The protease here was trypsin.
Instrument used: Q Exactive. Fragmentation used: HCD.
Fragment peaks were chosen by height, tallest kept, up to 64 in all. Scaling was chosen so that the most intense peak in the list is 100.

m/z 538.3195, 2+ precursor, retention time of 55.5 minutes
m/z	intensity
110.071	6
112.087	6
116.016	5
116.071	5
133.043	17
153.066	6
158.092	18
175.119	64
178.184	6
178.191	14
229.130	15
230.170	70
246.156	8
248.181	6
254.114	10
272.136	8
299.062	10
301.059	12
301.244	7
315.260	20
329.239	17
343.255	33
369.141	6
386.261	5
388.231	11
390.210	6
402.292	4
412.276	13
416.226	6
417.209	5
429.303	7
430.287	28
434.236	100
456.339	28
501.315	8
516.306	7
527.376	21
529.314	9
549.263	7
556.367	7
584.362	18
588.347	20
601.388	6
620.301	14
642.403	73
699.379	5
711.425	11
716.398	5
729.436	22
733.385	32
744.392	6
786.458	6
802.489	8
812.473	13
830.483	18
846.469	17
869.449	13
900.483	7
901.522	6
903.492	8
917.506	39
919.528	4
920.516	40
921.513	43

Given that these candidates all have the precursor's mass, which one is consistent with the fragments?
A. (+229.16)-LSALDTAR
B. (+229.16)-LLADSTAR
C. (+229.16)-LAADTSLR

Option B.

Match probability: 99%
Annotation:
| m/z | ion |
|---|---|
| 175.119 | y1+ |
| 246.156 | y2+ |
| 434.236 | y4+ |
| 549.263 | y5+ |
| 620.301 | y6+ |
| 733.385 | y7+ |
| 343.255 | b1+ |
| 456.339 | b2+ |
| 527.376 | b3+ |
| 642.403 | b4+ |
| 729.436 | b5+ |
| 830.483 | b6+ |
| 901.522 | b7+ |
| 158.092 | y1-NH3+ |
| 229.130 | y2-NH3+ |
| 416.226 | y4-H2O+ |
| 417.209 | y4-NH3+ |
| 711.425 | b5-H2O+ |
| 812.473 | b6-H2O+ |
| 315.260 | a1+ |
| 802.489 | a6+ |
| 529.314 | precursor-H2O++ |
| 112.087 | imm(R-NH3) |
| 230.170 | intact tag |